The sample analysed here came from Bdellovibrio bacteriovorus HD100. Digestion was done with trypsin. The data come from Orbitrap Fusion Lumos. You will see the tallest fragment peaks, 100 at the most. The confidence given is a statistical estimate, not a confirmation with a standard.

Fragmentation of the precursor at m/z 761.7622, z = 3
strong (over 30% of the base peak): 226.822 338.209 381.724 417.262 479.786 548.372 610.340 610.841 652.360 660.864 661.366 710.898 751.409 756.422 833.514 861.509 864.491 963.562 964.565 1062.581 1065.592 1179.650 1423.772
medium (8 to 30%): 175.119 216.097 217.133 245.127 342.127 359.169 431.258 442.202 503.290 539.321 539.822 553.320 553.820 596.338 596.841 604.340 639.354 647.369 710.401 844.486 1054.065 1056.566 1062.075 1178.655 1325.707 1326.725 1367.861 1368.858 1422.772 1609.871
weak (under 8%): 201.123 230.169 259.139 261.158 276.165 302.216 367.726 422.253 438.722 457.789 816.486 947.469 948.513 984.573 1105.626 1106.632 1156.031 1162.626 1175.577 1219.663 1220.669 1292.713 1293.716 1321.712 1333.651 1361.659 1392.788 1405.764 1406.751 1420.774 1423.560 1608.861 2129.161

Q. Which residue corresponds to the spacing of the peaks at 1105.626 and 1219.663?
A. Delta = 114.037; match: asparagine (N) (residue mass 114.043).

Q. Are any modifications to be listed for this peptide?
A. Yes. On the peptide: a TMTpro tag on the N-terminus.

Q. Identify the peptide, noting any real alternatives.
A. (tmtpro)-RVDSVPFNTVIFTNLTR - high, 99%

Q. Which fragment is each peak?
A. [(175.119, "y1"), (259.139, "y2-NH3"), (276.165, "y2"), (338.209, "b3(2+)"), (359.169, "internal PFN"), (381.724, "b4(2+)"), (422.253, "b5-H2O(2+)"), (431.258, "b5(2+)"), (479.786, "b6(2+)"), (503.290, "y4"), (553.320, "b7(2+)"), (604.340, "y5"), (610.340, "b8(2+)"), (660.864, "b9(2+)"), (661.366, "b9(2+) M+1"), (710.401, "b10(2+)"), (751.409, "y6"), (833.514, "a5"), (844.486, "b5-NH3"), (861.509, "b5"), (864.491, "y7"), (963.562, "y8"), (964.565, "y8 M+1"), (1105.626, "b7"), (1106.632, "b7 M+1"), (1178.655, "y10"), (1219.663, "b8"), (1220.669, "b8 M+1"), (1325.707, "y11"), (1422.772, "y12"), (1608.861, "y14")]

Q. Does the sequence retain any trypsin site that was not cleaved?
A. 1, on the C-terminal side of R1.

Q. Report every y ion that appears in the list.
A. y1, y2, y4, y5, y6, y7, y8, y10, y11, y12 and y14.

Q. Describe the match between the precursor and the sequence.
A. m/z calculated: 761.7642. Resulting error: -2.6 ppm.